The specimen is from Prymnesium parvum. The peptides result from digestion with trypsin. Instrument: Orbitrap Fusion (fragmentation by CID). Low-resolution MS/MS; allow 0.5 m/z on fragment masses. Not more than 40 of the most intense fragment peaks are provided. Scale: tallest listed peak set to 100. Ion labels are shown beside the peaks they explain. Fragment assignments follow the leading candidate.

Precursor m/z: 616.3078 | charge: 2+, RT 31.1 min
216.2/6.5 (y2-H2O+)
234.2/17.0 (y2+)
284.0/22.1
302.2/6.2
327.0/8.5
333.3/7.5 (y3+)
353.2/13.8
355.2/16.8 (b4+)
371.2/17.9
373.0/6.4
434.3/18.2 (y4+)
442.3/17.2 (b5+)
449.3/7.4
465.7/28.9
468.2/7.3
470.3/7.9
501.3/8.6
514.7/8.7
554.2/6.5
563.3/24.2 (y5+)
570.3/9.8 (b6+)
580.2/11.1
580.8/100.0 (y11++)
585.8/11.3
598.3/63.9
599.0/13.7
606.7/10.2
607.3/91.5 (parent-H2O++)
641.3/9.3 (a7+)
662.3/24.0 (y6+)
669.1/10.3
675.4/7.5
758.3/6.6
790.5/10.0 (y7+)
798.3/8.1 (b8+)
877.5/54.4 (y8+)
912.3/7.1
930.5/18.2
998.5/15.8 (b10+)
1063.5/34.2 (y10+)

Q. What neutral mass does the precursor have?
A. That works out to 1230.601 Da: (m/z − 1.00728) × 2.

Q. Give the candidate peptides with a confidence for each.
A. APGESQVETVSK
ID confidence: almost certain

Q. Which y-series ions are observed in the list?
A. y2, y3, y4, y5, y6, y7, y8, y10 and y11.